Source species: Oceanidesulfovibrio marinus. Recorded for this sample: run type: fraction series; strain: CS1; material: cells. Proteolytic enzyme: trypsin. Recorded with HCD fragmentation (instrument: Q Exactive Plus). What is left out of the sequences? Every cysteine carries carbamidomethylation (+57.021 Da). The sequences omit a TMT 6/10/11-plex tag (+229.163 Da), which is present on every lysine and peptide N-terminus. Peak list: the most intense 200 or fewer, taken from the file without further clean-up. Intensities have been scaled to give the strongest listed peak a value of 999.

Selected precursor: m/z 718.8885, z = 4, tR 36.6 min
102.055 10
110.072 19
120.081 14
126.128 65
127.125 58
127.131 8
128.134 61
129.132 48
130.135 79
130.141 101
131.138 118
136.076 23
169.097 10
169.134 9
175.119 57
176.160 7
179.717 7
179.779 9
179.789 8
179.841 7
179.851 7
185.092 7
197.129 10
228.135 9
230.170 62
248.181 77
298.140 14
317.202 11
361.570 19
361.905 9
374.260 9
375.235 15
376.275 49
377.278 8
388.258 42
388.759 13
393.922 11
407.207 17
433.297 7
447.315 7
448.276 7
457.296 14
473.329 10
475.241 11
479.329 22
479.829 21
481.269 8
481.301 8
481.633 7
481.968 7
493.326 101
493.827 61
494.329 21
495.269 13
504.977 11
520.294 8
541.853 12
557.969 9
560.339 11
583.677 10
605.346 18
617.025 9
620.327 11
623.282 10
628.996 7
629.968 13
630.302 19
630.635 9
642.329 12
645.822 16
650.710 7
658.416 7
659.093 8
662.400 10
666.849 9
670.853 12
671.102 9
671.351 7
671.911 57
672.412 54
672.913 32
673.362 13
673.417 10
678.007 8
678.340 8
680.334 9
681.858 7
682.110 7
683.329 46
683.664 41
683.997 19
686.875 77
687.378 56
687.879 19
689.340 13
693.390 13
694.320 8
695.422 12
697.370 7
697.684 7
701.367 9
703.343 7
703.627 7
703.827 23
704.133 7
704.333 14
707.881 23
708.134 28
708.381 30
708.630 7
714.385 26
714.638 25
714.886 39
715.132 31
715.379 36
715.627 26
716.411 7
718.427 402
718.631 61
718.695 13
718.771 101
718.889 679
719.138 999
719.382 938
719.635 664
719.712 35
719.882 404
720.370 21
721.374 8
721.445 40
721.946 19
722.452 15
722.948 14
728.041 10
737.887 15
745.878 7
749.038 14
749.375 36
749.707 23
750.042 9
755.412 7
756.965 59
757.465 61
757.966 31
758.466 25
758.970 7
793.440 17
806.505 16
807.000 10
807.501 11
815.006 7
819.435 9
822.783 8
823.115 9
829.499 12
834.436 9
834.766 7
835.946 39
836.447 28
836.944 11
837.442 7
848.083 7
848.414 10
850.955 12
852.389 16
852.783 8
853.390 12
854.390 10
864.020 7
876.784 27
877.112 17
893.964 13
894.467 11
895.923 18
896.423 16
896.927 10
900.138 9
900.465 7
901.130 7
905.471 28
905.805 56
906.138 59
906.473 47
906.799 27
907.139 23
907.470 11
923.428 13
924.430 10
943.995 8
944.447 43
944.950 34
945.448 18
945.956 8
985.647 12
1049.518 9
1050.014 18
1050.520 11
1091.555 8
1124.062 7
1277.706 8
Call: no reliable match